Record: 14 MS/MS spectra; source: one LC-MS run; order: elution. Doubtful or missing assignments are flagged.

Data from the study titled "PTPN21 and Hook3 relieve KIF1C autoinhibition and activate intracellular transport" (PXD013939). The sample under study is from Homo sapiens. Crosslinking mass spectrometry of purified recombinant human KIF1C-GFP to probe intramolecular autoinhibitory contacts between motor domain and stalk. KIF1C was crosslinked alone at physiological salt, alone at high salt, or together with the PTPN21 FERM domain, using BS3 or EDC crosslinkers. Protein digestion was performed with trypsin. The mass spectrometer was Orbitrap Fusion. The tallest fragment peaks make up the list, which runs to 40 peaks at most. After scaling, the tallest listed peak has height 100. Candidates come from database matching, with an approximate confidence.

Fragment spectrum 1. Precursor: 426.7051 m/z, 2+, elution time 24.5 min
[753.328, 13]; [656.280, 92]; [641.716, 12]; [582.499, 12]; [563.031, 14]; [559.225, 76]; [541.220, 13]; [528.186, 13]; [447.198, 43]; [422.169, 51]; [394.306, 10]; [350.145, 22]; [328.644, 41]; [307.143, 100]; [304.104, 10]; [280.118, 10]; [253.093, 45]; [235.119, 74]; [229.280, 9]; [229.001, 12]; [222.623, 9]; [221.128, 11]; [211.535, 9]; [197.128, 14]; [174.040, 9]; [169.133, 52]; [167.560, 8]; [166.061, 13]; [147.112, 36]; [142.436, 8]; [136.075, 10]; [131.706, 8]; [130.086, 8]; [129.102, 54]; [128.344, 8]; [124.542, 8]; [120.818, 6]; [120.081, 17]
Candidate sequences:
#1 VPPHDC[Carbamidomethyl]K [very strong]
PTMs: carbamidomethylation on C6 | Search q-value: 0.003 | Source protein: Kinesin-like protein KIF1C (KIF1C, O43896)
Matched peaks:
[753.328, 13] "y6"; [656.280, 92] "y5"; [641.716, 12] "none"; [582.499, 12] "none"; [563.031, 14] "none"; [559.225, 76] "y4"; [541.220, 13] "y4-H2O"; [528.186, 13] "none"; [447.198, 43] "int(PPHD)"; [422.169, 51] "y3"; [394.306, 10] "none"; [350.145, 22] "int(PHD)"; [328.644, 41] "y5++"; [307.143, 100] "y2"; [304.104, 10] "none"; [280.118, 10] "y4++"; [253.093, 45] "int(HD)"; [235.119, 74] "int(PH)"; [229.280, 9] "none"; [229.001, 12] "none"; [222.623, 9] "none"; [221.128, 11] "none"; [211.535, 9] "none"; [197.128, 14] "b2"; [174.040, 9] "none"; [169.133, 52] "a2"; [167.560, 8] "none"; [166.061, 13] "none"; [147.112, 36] "y1"; [142.436, 8] "none"; [136.075, 10] "none"; [131.706, 8] "none"; [130.086, 8] "y1-NH3"; [129.102, 54] "y1-H2O"; [128.344, 8] "none"; [124.542, 8] "none"; [120.818, 6] "none"; [120.081, 17] "none"

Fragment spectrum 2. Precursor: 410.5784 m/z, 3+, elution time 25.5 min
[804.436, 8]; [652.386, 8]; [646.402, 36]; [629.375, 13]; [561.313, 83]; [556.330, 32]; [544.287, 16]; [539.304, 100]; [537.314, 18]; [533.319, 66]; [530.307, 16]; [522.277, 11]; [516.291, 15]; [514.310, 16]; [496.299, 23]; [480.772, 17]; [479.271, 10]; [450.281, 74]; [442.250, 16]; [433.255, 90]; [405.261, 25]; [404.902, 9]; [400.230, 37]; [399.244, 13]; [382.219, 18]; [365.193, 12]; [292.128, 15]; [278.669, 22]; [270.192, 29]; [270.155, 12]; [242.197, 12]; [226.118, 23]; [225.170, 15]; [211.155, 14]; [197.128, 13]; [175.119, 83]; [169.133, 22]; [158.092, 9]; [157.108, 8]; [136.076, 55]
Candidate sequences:
#1 R[Methyl]VYQIPQRR [strong]
PTMs: methylation on R1 | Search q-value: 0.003 | Source protein: Kinesin-like protein KIF1C (KIF1C, O43896)
Matched peaks:
[804.436, 8] "none"; [652.386, 8] "y5-NH3"; [646.402, 36] "none"; [629.375, 13] "none"; [561.313, 83] "b4"; [556.330, 32] "y4"; [544.287, 16] "b4-NH3"; [539.304, 100] "y4-NH3"; [537.314, 18] "none"; [533.319, 66] "a4"; [530.307, 16] "y8++"; [522.277, 11] "none"; [516.291, 15] "none"; [514.310, 16] "none"; [496.299, 23] "none"; [480.772, 17] "y7++"; [479.271, 10] "none"; [450.281, 74] "none"; [442.250, 16] "y3-NH3"; [433.255, 90] "b3"; [405.261, 25] "a3"; [404.902, 9] "prec-NH3+++"; [400.230, 37] "none"; [399.244, 13] "y6++"; [382.219, 18] "int(PQR)"; [365.193, 12] "none"; [292.128, 15] "int(YQ)"; [278.669, 22] "y4++"; [270.192, 29] "b2"; [270.155, 12] "y4-NH3++"; [242.197, 12] "a2"; [226.118, 23] "int(PQ)"; [225.170, 15] "none"; [211.155, 14] "none"; [197.128, 13] "none"; [175.119, 83] "y1"; [169.133, 22] "none"; [158.092, 9] "y1-NH3"; [157.108, 8] "y1-H2O"; [136.076, 55] "Imm-Y"

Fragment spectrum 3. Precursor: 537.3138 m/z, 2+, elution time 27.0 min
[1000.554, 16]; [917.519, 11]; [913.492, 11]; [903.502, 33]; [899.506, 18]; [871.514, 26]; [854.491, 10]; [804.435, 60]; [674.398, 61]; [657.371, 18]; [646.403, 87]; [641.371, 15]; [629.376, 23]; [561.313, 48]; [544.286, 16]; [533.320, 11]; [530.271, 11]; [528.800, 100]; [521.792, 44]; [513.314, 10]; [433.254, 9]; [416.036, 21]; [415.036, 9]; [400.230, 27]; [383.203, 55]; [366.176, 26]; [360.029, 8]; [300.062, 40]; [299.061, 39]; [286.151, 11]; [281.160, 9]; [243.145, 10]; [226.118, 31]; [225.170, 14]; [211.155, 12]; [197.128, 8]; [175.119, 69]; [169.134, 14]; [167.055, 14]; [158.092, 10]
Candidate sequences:
#1 R[Methyl]VYQIPQR [strong]
PTMs: methylation on R1 | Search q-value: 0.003 | Source protein: Kinesin-like protein KIF1C (KIF1C, O43896)
Matched peaks:
[1000.554, 16] "none"; [917.519, 11] "none"; [913.492, 11] "none"; [903.502, 33] "y7"; [899.506, 18] "b7"; [871.514, 26] "a7"; [854.491, 10] "none"; [804.435, 60] "y6"; [674.398, 61] "b5"; [657.371, 18] "b5-NH3"; [646.403, 87] "a5"; [641.371, 15] "y5"; [629.376, 23] "none"; [561.313, 48] "b4"; [544.286, 16] "b4-NH3"; [533.320, 11] "a4"; [530.271, 11] "none"; [528.800, 100] "prec-NH3++"; [521.792, 44] "none"; [513.314, 10] "y4"; [433.254, 9] "b3"; [416.036, 21] "none"; [415.036, 9] "none"; [400.230, 27] "y3"; [383.203, 55] "y3-NH3"; [366.176, 26] "none"; [360.029, 8] "none"; [300.062, 40] "none"; [299.061, 39] "none"; [286.151, 11] "y2-NH3"; [281.160, 9] "b4++"; [243.145, 10] "none"; [226.118, 31] "int(PQ)"; [225.170, 14] "none"; [211.155, 12] "none"; [197.128, 8] "none"; [175.119, 69] "y1"; [169.134, 14] "none"; [167.055, 14] "none"; [158.092, 10] "y1-NH3"

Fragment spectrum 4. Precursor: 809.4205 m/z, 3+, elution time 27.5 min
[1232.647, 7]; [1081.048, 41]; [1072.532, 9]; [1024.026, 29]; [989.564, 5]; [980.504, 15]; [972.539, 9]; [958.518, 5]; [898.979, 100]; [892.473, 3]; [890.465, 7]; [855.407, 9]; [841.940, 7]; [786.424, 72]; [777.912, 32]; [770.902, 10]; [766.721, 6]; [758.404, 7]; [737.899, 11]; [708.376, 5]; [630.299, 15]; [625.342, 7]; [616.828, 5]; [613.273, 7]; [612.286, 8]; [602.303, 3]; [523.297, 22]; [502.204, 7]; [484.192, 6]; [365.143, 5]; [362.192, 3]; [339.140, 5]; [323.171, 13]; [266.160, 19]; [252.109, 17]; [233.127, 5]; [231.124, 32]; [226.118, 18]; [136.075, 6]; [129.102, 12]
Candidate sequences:
#1 KHNSYPQPPQPYPAQR[Methyl]PPGPR [very weak]
Matched peaks:
[1232.647, 7] "y11-NH3"; [1081.048, 41] "y19++"; [1072.532, 9] "y19-NH3++"; [1024.026, 29] "y18++"; [989.564, 5] "y9"; [980.504, 15] "y17++"; [972.539, 9] "y9-NH3"; [958.518, 5] "none"; [898.979, 100] "y16++"; [892.473, 3] "none"; [890.465, 7] "y16-NH3++"; [855.407, 9] "b7"; [841.940, 7] "y15-NH3++"; [786.424, 72] "y14++"; [777.912, 32] "y14-NH3++"; [770.902, 10] "none"; [766.721, 6] "y20+++"; [758.404, 7] "none"; [737.899, 11] "y13++"; [708.376, 5] "none"; [630.299, 15] "b5"; [625.342, 7] "y11++"; [616.828, 5] "y11-NH3++"; [613.273, 7] "b5-NH3"; [612.286, 8] "b5-H2O"; [602.303, 3] "a5"; [523.297, 22] "y5"; [502.204, 7] "int(HNSY)"; [484.192, 6] "none"; [365.143, 5] "int(NSY)"; [362.192, 3] "b3-H2O"; [339.140, 5] "int(HNS)"; [323.171, 13] "int(PQP)"; [266.160, 19] "b2"; [252.109, 17] "int(HN)"; [233.127, 5] "none"; [231.124, 32] "none"; [226.118, 18] "int(PQ)"; [136.075, 6] "Imm-Y"; [129.102, 12] "none"

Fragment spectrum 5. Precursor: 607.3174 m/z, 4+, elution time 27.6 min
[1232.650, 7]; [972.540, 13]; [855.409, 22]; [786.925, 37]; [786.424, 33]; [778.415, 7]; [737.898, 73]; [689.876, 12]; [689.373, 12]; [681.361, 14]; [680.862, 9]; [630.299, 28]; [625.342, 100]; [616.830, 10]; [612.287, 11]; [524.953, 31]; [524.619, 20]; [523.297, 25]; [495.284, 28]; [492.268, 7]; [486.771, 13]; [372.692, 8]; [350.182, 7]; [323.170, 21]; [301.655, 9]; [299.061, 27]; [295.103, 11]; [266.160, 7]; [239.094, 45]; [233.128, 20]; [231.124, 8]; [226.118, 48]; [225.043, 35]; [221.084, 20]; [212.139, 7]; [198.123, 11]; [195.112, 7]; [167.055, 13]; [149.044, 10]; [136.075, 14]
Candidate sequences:
#1 KHNSYPQPPQPYPAQR[Methyl]PPGPR [very weak]
Matched peaks:
[1232.650, 7] "y11-NH3"; [972.540, 13] "y9-NH3"; [855.409, 22] "b7"; [786.925, 37] "y14++ isotope"; [786.424, 33] "y14++"; [778.415, 7] "none"; [737.898, 73] "y13++"; [689.876, 12] "y12++ isotope"; [689.373, 12] "y12++"; [681.361, 14] "y12-NH3++ isotope"; [680.862, 9] "y12-NH3++"; [630.299, 28] "b5"; [625.342, 100] "y11++"; [616.830, 10] "y11-NH3++"; [612.287, 11] "b5-H2O"; [524.953, 31] "y14+++ isotope"; [524.619, 20] "y14+++"; [523.297, 25] "y5"; [495.284, 28] "y9++"; [492.268, 7] "y13+++"; [486.771, 13] "y9-NH3++"; [372.692, 8] "none"; [350.182, 7] "none"; [323.170, 21] "int(PQP)"; [301.655, 9] "none"; [299.061, 27] "none"; [295.103, 11] "none"; [266.160, 7] "b2"; [239.094, 45] "none"; [233.128, 20] "none"; [231.124, 8] "none"; [226.118, 48] "int(PQ)"; [225.043, 35] "none"; [221.084, 20] "none"; [212.139, 7] "none"; [198.123, 11] "int(PQ-CO)"; [195.112, 7] "int(PP)"; [167.055, 13] "none"; [149.044, 10] "none"; [136.075, 14] "Imm-Y"

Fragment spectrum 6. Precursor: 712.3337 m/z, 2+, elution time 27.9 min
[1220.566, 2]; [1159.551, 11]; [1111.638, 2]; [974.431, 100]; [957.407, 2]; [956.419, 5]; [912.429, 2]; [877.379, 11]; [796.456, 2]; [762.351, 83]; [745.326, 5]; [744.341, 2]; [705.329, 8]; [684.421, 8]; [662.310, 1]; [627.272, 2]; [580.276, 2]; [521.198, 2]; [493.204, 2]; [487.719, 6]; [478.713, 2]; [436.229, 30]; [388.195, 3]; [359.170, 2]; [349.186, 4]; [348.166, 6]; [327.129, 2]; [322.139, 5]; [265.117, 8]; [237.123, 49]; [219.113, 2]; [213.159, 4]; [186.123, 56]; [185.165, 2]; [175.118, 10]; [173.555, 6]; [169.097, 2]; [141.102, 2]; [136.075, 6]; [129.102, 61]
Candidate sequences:
#1 TYGKPDGPGDAW[Trp->Kynurenin]R [strong]
PTMs: oxidation to kynurenine on W12 | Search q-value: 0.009 | Source protein: Kinesin-like protein KIF1C (KIF1C, O43896)
Matched peaks:
[1220.566, 2] "none"; [1159.551, 11] "y11"; [1111.638, 2] "none"; [974.431, 100] "y9"; [957.407, 2] "y9-NH3"; [956.419, 5] "y9-H2O"; [912.429, 2] "none"; [877.379, 11] "y8"; [796.456, 2] "none"; [762.351, 83] "y7"; [745.326, 5] "y7-NH3"; [744.341, 2] "y7-H2O"; [705.329, 8] "y6"; [684.421, 8] "none"; [662.310, 1] "b6"; [627.272, 2] "none"; [580.276, 2] "y11++"; [521.198, 2] "none"; [493.204, 2] "none"; [487.719, 6] "y9++"; [478.713, 2] "y9-H2O++"; [436.229, 30] "y3"; [388.195, 3] "none"; [359.170, 2] "none"; [349.186, 4] "int(YGK)"; [348.166, 6] "y2-NH3"; [327.129, 2] "int(DGPG)"; [322.139, 5] "b3"; [265.117, 8] "b2"; [237.123, 49] "a2"; [219.113, 2] "none"; [213.159, 4] "none"; [186.123, 56] "int(GK)"; [185.165, 2] "none"; [175.118, 10] "y1"; [173.555, 6] "none"; [169.097, 2] "none"; [141.102, 2] "none"; [136.075, 6] "Imm-Y"; [129.102, 61] "none"

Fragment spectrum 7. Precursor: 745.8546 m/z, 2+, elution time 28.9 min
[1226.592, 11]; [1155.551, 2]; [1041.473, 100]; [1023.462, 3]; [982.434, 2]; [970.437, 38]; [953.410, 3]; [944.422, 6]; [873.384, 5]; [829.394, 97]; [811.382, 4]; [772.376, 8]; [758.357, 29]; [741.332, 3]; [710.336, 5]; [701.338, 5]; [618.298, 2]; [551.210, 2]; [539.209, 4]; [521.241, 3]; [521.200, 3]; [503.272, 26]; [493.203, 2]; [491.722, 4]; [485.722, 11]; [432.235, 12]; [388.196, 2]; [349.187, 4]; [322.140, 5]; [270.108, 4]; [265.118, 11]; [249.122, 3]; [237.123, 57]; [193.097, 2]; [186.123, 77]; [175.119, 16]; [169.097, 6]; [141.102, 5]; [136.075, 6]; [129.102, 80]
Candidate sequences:
#1 TYGKPDGPGDAWRA [very strong]
PTMs: none | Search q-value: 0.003 | Source protein: Kinesin-like protein KIF1C (KIF1C, O43896)
Matched peaks:
[1226.592, 11] "y12"; [1155.551, 2] "none"; [1041.473, 100] "y10"; [1023.462, 3] "y10-H2O"; [982.434, 2] "none"; [970.437, 38] "none"; [953.410, 3] "none"; [944.422, 6] "y9"; [873.384, 5] "none"; [829.394, 97] "y8"; [811.382, 4] "y8-H2O"; [772.376, 8] "y7"; [758.357, 29] "none"; [741.332, 3] "none"; [710.336, 5] "none"; [701.338, 5] "none"; [618.298, 2] "y5"; [551.210, 2] "none"; [539.209, 4] "int(PDGPGD)"; [521.241, 3] "y10++"; [521.200, 3] "none"; [503.272, 26] "y4"; [493.203, 2] "none"; [491.722, 4] "none"; [485.722, 11] "none"; [432.235, 12] "y3"; [388.196, 2] "none"; [349.187, 4] "int(YGK)"; [322.140, 5] "b3"; [270.108, 4] "int(PDG)"; [265.118, 11] "b2"; [249.122, 3] "none"; [237.123, 57] "a2"; [193.097, 2] "none"; [186.123, 77] "int(GK)"; [175.119, 16] "none"; [169.097, 6] "none"; [141.102, 5] "none"; [136.075, 6] "Imm-Y"; [129.102, 80] "none"

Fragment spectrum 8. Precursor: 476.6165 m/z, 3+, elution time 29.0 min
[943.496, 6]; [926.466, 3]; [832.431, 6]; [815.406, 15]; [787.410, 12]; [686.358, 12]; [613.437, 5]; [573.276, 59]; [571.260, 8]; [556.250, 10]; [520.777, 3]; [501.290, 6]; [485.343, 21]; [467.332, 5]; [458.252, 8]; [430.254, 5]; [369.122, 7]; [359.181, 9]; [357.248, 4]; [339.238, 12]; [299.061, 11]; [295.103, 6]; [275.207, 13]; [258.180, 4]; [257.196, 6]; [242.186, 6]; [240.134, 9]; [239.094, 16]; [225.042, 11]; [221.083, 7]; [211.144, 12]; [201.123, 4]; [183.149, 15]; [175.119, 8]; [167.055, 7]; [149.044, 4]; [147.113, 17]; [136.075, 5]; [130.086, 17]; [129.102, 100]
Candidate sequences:
#1 RW[Oxidation]VDLEKPLKK [moderate]
Matched peaks:
[943.496, 6] "b7"; [926.466, 3] "b7-NH3"; [832.431, 6] "none"; [815.406, 15] "b6"; [787.410, 12] "a6"; [686.358, 12] "b5"; [613.437, 5] "y5"; [573.276, 59] "b4"; [571.260, 8] "none"; [556.250, 10] "b4-NH3"; [520.777, 3] "b8++"; [501.290, 6] "none"; [485.343, 21] "y4"; [467.332, 5] "y4-H2O"; [458.252, 8] "b3"; [430.254, 5] "a3"; [369.122, 7] "none"; [359.181, 9] "b2"; [357.248, 4] "none"; [339.238, 12] "int(KPL)"; [299.061, 11] "none"; [295.103, 6] "none"; [275.207, 13] "y2"; [258.180, 4] "y2-NH3"; [257.196, 6] "y2-H2O"; [242.186, 6] "int(LK)"; [240.134, 9] "none"; [239.094, 16] "none"; [225.042, 11] "none"; [221.083, 7] "none"; [211.144, 12] "int(PL)"; [201.123, 4] "none"; [183.149, 15] "int(PL-CO)"; [175.119, 8] "none"; [167.055, 7] "none"; [149.044, 4] "none"; [147.113, 17] "y1"; [136.075, 5] "none"; [130.086, 17] "y1-NH3"; [129.102, 100] "y1-H2O"

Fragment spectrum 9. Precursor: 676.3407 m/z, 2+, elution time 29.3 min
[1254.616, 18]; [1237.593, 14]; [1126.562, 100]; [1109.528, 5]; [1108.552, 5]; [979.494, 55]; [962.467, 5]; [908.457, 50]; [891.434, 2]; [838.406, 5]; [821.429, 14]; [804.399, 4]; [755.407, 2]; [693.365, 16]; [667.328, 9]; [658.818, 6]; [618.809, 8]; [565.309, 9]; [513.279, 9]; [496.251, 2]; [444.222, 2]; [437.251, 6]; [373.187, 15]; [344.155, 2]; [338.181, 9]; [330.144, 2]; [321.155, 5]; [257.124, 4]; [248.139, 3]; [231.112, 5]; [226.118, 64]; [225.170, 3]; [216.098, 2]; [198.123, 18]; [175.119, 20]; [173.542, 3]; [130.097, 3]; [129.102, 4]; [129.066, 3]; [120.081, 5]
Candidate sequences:
#1 PQFASQQQVYR [very strong]
PTMs: none | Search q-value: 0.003 | Source protein: Kinesin-like protein KIF1C (KIF1C, O43896)
Matched peaks:
[1254.616, 18] "y10"; [1237.593, 14] "y10-NH3"; [1126.562, 100] "y9"; [1109.528, 5] "y9-NH3"; [1108.552, 5] "y9-H2O"; [979.494, 55] "y8"; [962.467, 5] "y8-NH3"; [908.457, 50] "y7"; [891.434, 2] "y7-NH3"; [838.406, 5] "none"; [821.429, 14] "y6"; [804.399, 4] "y6-NH3"; [755.407, 2] "none"; [693.365, 16] "y5"; [667.328, 9] "none"; [658.818, 6] "none"; [618.809, 8] "y10-H2O++"; [565.309, 9] "y4"; [513.279, 9] "none"; [496.251, 2] "none"; [444.222, 2] "b4"; [437.251, 6] "y3"; [373.187, 15] "b3"; [344.155, 2] "int(SQQ)"; [338.181, 9] "y2"; [330.144, 2] "none"; [321.155, 5] "y2-NH3"; [257.124, 4] "int(QQ)"; [248.139, 3] "none"; [231.112, 5] "none"; [226.118, 64] "b2"; [225.170, 3] "none"; [216.098, 2] "int(SQ)"; [198.123, 18] "a2"; [175.119, 20] "y1"; [173.542, 3] "none"; [130.097, 3] "none"; [129.102, 4] "none"; [129.066, 3] "none"; [120.081, 5] "Imm-F"

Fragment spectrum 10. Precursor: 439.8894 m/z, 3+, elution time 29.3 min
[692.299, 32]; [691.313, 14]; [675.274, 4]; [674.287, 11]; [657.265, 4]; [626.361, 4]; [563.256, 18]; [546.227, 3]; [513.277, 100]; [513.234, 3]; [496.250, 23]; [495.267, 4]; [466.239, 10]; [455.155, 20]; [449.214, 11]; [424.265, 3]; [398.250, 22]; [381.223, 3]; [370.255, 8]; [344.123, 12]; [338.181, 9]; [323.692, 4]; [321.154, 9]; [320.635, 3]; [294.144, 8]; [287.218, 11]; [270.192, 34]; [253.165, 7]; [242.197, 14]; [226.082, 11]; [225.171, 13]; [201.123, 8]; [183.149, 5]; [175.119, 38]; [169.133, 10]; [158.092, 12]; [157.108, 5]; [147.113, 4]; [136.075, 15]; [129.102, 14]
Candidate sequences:
#1 RLQDLEN[Ammonia-loss]QYR [moderate]
Matched peaks:
[692.299, 32] "y5"; [691.313, 14] "none"; [675.274, 4] "y5-NH3"; [674.287, 11] "y5-H2O"; [657.265, 4] "none"; [626.361, 4] "b5"; [563.256, 18] "y4"; [546.227, 3] "y4-NH3"; [513.277, 100] "b4"; [513.234, 3] "none"; [496.250, 23] "b4-NH3"; [495.267, 4] "b4-H2O"; [466.239, 10] "y3"; [455.155, 20] "none"; [449.214, 11] "y3-NH3"; [424.265, 3] "none"; [398.250, 22] "b3"; [381.223, 3] "b3-NH3"; [370.255, 8] "a3"; [344.123, 12] "none"; [338.181, 9] "y2"; [323.692, 4] "none"; [321.154, 9] "y2-NH3"; [320.635, 3] "none"; [294.144, 8] "none"; [287.218, 11] "none"; [270.192, 34] "b2"; [253.165, 7] "b2-NH3"; [242.197, 14] "a2"; [226.082, 11] "int(N[Ammonia-loss]Q)"; [225.171, 13] "none"; [201.123, 8] "none"; [183.149, 5] "none"; [175.119, 38] "y1"; [169.133, 10] "none"; [158.092, 12] "y1-NH3"; [157.108, 5] "y1-H2O"; [147.113, 4] "none"; [136.075, 15] "Imm-Y"; [129.102, 14] "none"

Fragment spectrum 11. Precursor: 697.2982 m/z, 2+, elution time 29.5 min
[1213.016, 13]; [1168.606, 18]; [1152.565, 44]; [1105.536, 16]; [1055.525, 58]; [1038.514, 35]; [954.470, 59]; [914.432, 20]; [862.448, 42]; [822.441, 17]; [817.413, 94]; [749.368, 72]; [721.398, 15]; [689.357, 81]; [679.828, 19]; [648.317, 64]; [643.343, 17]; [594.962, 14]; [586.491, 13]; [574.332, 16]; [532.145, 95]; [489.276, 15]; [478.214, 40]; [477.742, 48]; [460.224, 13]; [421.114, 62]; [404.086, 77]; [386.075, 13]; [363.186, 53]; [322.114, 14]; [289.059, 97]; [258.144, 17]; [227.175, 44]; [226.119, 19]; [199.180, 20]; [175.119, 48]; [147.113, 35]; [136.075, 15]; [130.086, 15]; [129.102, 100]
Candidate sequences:
#1 C[Trioxidation]HDQLTGLDSEK [strong]
PTMs: trioxidation on C1 | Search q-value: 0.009 | Source protein: Kinesin-like protein KIF1C (KIF1C, O43896)
Matched peaks:
[1213.016, 13] "none"; [1168.606, 18] "none"; [1152.565, 44] "none"; [1105.536, 16] "y10"; [1055.525, 58] "none"; [1038.514, 35] "none"; [954.470, 59] "none"; [914.432, 20] "none"; [862.448, 42] "y8"; [822.441, 17] "none"; [817.413, 94] "none"; [749.368, 72] "y7"; [721.398, 15] "none"; [689.357, 81] "none"; [679.828, 19] "none"; [648.317, 64] "y6"; [643.343, 17] "none"; [594.962, 14] "none"; [586.491, 13] "none"; [574.332, 16] "none"; [532.145, 95] "b4"; [489.276, 15] "none"; [478.214, 40] "y4"; [477.742, 48] "none"; [460.224, 13] "none"; [421.114, 62] "none"; [404.086, 77] "b3"; [386.075, 13] "b3-H2O"; [363.186, 53] "y3"; [322.114, 14] "none"; [289.059, 97] "b2"; [258.144, 17] "y2-H2O"; [227.175, 44] "none"; [226.119, 19] "none"; [199.180, 20] "none"; [175.119, 48] "none"; [147.113, 35] "y1"; [136.075, 15] "none"; [130.086, 15] "y1-NH3"; [129.102, 100] "y1-H2O"

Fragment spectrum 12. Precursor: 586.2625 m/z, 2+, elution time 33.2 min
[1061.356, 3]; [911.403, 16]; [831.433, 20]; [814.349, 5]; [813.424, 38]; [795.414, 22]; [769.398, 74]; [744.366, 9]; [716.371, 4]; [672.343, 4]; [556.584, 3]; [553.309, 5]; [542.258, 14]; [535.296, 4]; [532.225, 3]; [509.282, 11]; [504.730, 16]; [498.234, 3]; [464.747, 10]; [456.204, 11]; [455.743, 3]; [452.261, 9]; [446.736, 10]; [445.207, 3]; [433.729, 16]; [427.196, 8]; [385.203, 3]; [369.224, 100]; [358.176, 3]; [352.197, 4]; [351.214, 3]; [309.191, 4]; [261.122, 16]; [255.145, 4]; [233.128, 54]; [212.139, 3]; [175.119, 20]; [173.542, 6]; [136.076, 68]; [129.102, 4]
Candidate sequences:
#1 YPPYTT[Phospho]PPR [very strong]
PTMs: phosphorylation on T6 | Source protein: Kinesin-like protein KIF1C (KIF1C, O43896)
Matched peaks:
[1061.356, 3] "none"; [911.403, 16] "y7"; [831.433, 20] "none"; [814.349, 5] "y6"; [813.424, 38] "y7-H3PO4"; [795.414, 22] "none"; [769.398, 74] "none"; [744.366, 9] "none"; [716.371, 4] "y6-H3PO4"; [672.343, 4] "none"; [556.584, 3] "none"; [553.309, 5] "y5-H3PO4"; [542.258, 14] "none"; [535.296, 4] "none"; [532.225, 3] "y4-H2O"; [509.282, 11] "none"; [504.730, 16] "y8++"; [498.234, 3] "none"; [464.747, 10] "none"; [456.204, 11] "y7++"; [455.743, 3] "y8-H3PO4++"; [452.261, 9] "y4-H3PO4"; [446.736, 10] "none"; [445.207, 3] "none"; [433.729, 16] "none"; [427.196, 8] "none"; [385.203, 3] "none"; [369.224, 100] "y3"; [358.176, 3] "b3"; [352.197, 4] "y3-NH3"; [351.214, 3] "y3-H2O"; [309.191, 4] "none"; [261.122, 16] "b2"; [255.145, 4] "y2-NH3"; [233.128, 54] "a2"; [212.139, 3] "none"; [175.119, 20] "y1"; [173.542, 6] "none"; [136.076, 68] "Imm-Y"; [129.102, 4] "none"

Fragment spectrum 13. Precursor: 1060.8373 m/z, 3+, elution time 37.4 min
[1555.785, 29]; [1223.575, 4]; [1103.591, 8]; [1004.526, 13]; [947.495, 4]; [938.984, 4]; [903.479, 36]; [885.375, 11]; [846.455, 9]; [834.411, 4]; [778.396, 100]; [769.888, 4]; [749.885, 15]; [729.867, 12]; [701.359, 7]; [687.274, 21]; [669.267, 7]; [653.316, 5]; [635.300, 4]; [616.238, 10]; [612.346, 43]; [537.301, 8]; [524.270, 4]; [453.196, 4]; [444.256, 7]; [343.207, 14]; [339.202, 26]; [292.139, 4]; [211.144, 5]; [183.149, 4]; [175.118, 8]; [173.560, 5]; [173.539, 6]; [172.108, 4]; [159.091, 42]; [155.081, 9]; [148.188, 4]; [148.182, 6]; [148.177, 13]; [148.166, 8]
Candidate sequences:
#1 ESWPGMGSGEAPTPLQPPEEVTPH[Carbamidomethyl]PATPAR [weak]
Matched peaks:
[1555.785, 29] "y14"; [1223.575, 4] "none"; [1103.591, 8] "y10"; [1004.526, 13] "y9"; [947.495, 4] "y17++"; [938.984, 4] "y17-NH3++"; [903.479, 36] "y8"; [885.375, 11] "none"; [846.455, 9] "none"; [834.411, 4] "none"; [778.396, 100] "y14++"; [769.888, 4] "y14-NH3++"; [749.885, 15] "none"; [729.867, 12] "y13++"; [701.359, 7] "none"; [687.274, 21] "none"; [669.267, 7] "none"; [653.316, 5] "int(PPEEVT)"; [635.300, 4] "none"; [616.238, 10] "none"; [612.346, 43] "y6"; [537.301, 8] "int(PTPLQ)"; [524.270, 4] "none"; [453.196, 4] "int(PPEE)"; [444.256, 7] "y4"; [343.207, 14] "y3"; [339.202, 26] "int(PLQ)"; [292.139, 4] "int(PH[Carbamidomethyl])"; [211.144, 5] "int(PL)"; [183.149, 4] "int(PL-CO)"; [175.118, 8] "y1"; [173.560, 5] "none"; [173.539, 6] "none"; [172.108, 4] "y3++"; [159.091, 42] "Imm-W"; [155.081, 9] "int(PG)"; [148.188, 4] "none"; [148.182, 6] "none"; [148.177, 13] "none"; [148.166, 8] "none"

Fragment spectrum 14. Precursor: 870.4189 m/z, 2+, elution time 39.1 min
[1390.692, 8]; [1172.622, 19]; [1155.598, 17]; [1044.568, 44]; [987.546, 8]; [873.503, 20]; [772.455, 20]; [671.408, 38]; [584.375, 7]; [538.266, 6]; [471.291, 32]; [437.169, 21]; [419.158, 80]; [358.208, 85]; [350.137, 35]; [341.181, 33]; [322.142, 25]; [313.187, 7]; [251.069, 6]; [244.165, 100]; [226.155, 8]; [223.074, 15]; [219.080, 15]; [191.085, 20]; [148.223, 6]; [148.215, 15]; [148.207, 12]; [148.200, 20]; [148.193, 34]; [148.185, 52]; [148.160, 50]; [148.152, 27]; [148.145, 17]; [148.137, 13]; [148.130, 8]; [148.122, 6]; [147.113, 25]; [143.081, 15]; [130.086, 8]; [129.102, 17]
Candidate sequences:
#1 C[Trioxidation]VVSMQGNTTSIINPK [strong]
PTMs: trioxidation on C1 | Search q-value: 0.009 | Source protein: Kinesin-like protein KIF1C (KIF1C, O43896)
Matched peaks:
[1390.692, 8] "y13"; [1172.622, 19] "y11"; [1155.598, 17] "y11-NH3"; [1044.568, 44] "y10"; [987.546, 8] "y9"; [873.503, 20] "y8"; [772.455, 20] "y7"; [671.408, 38] "y6"; [584.375, 7] "y5"; [538.266, 6] "none"; [471.291, 32] "y4"; [437.169, 21] "b4"; [419.158, 80] "b4-H2O"; [358.208, 85] "y3"; [350.137, 35] "b3"; [341.181, 33] "y3-NH3"; [322.142, 25] "a3"; [313.187, 7] "none"; [251.069, 6] "b2"; [244.165, 100] "y2"; [226.155, 8] "y2-H2O"; [223.074, 15] "a2"; [219.080, 15] "int(SM)"; [191.085, 20] "int(SM-CO)"; [148.223, 6] "none"; [148.215, 15] "none"; [148.207, 12] "none"; [148.200, 20] "none"; [148.193, 34] "none"; [148.185, 52] "none"; [148.160, 50] "none"; [148.152, 27] "none"; [148.145, 17] "none"; [148.137, 13] "none"; [148.130, 8] "none"; [148.122, 6] "none"; [147.113, 25] "y1"; [143.081, 15] "none"; [130.086, 8] "y1-NH3"; [129.102, 17] "y1-H2O"